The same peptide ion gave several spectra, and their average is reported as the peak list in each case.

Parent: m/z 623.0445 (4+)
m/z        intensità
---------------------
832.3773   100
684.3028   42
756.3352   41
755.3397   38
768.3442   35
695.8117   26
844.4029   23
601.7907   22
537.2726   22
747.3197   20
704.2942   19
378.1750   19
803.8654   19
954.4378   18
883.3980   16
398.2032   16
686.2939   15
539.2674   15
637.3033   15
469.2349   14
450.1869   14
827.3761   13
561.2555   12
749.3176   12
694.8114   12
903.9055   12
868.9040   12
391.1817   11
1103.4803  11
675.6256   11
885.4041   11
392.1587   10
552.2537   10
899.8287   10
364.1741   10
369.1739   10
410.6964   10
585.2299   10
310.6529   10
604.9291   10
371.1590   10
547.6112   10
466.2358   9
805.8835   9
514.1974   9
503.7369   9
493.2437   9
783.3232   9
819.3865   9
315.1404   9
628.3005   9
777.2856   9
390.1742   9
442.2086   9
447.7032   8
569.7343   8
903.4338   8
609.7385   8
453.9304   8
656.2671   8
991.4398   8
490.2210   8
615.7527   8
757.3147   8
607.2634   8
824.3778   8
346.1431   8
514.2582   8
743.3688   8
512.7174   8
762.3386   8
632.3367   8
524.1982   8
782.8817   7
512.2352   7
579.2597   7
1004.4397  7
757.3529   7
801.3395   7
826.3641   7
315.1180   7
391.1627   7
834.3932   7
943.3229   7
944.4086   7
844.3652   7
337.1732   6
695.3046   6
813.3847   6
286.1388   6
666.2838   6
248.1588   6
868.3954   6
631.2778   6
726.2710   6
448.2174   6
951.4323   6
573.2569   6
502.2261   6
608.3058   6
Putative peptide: AVHSAAM[Oxidation]AAGAFDAVVC[Carbamidomethyl]THHAHGGK (0.99)
Formula: C105H161N35O32S2
Theoretical neutral mass: 2488.1488 Da
Share of listed intensity explained: 46%
Cleavages seen: 16 of 24
Explained peaks:
int. DAV: 286.1388
b8-H2O++: 369.1739
b8++: 378.1750
y4+: 398.2032
b10++: 442.2086
b5-H2O+: 448.2174
b5+: 466.2358
y5+: 469.2349
b6+: 537.2726
y10++: 552.2537
y11++: 601.7907
y12-H2O++: 628.3005
y12++: 637.3033
b7-H2O+: 666.2838
b7+: 684.3028
y13-NH3++: 686.2939
y13++: 694.8114
y13++ iso1: 695.3046
y7+: 743.3688
b8+: 755.3397
y14++: 768.3442
y15++: 803.8654
b9+: 826.3641
y8-NH3+: 827.3761
y16++: 832.3773
y8+: 844.4029
b10+: 883.3980
y18++: 903.4338
b11+: 954.4378
y9+: 1004.4397
y10+: 1103.4803

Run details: The origin of the sample is Zea mays. Tandem mass spectra were obtained by CID.